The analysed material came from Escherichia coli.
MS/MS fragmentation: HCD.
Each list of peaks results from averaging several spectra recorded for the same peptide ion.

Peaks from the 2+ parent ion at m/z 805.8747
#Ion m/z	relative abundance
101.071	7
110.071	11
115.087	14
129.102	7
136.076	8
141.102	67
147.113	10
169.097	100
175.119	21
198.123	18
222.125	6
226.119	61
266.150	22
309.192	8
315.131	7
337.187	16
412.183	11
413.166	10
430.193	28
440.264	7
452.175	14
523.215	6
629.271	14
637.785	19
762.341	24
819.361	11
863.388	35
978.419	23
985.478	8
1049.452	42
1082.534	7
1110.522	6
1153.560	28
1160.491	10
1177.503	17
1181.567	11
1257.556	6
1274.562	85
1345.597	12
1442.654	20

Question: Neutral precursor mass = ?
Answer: Evaluating 2 × (m/z − 1.00728) gives 1609.735 Da.

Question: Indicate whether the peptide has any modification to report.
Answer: Yes. Present: a sodium ion in place of a proton on D8.

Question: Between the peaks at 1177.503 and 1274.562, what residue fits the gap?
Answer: gap=97.059; residue=proline (P); residue mass=97.053

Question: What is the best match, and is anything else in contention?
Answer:
* PAPAPQADTPAAAPQGE + a sodium ion in place of a proton (+21.982 Da) (site open) (firm)

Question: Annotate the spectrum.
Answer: 101.071 imm(Q), 141.102 a2+, 169.097 b2+, 198.123 int. PQ-CO, 226.119 int. PQ, 266.150 b3+, 309.192 a4+, 315.131 y3-H2O+, 337.187 b4+, 412.183 y4-H2O+, 413.166 y4-NH3+, 430.193 y4+, 978.419 y10+, 1049.452 y11+, 1082.534 a12+, 1110.522 b12+, 1153.560 a13+, 1160.491 y12-NH3+, 1177.503 y12+, 1181.567 b13+, 1274.562 y13+, 1345.597 y14+, 1442.654 y15+

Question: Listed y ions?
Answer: y4, y10, y11, y12, y13, y14 and y15.

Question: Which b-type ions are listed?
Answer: b2, b3, b4, b12 and b13.